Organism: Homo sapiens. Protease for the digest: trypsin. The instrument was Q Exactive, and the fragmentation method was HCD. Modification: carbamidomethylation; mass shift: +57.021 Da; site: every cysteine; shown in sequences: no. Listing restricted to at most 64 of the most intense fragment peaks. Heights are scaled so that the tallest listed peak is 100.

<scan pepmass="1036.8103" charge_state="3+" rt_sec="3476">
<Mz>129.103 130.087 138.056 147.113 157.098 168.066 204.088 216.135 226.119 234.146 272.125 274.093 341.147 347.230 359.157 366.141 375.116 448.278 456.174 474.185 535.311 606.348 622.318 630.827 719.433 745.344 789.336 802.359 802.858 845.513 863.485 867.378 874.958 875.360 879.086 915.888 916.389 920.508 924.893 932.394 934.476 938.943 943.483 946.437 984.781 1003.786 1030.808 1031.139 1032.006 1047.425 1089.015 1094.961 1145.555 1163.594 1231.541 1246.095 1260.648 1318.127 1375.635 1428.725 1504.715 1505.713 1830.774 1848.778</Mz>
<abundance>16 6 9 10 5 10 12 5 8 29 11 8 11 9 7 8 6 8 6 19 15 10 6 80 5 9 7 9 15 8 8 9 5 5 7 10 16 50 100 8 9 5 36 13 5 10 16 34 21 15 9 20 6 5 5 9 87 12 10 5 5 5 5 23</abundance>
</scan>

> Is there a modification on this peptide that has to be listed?
None.

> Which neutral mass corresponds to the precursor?
It comes to 3107.409 Da, via (m/z − 1.00728) × 3.

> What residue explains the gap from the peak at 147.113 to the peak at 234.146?
A difference of 87.033 is observed; it matches serine (S), residue mass 87.032.

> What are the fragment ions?
147.113: y1; 234.146: y2; 347.230: y3; 448.278: y4; 535.311: y5; 606.348: y6; 719.433: y7; 863.485: y9; 920.508: y10; 1163.594: y12; 1260.648: y13; 630.827: y13 2+; 1504.715: y15; 938.943: y18 2+; 1089.015: y21 2+; 1145.555: y22 2+; 1246.095: y24 2+; 1318.127: y26 2+; 1375.635: y27 2+; 946.437: y28 3+; 984.781: y29 3+; 1003.786: y30 3+; 157.098: b2; 272.125: b3; 359.157: b4; 474.185: b5; 932.394: b10; 1047.425: b11; 745.344: b15 2+; 802.858: b16 2+; 867.378: b17 2+; 1848.778: b18; 924.893: b18 2+; 1094.961: b21 2+; 130.087: y1-NH3; 216.135: y2-H2O; 622.318: y13-NH3 2+; 341.147: b4-H2O; 456.174: b5-H2O; 1830.774: b18-H2O; 915.888: b18-H2O 2+; 129.103: a2; 1030.808: p-H2O 3+; 1031.139: p-NH3 3+; 226.119: internal PQ; 375.116: internal GDSD; 916.389: b18-H2O 2+ isotope; 1505.713: y15 isotope

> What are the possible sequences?
VGDSDGSSNLDGKKEDEDPQDGGSLASTLSK
Estimated confidence: 99%
Competing matches: none found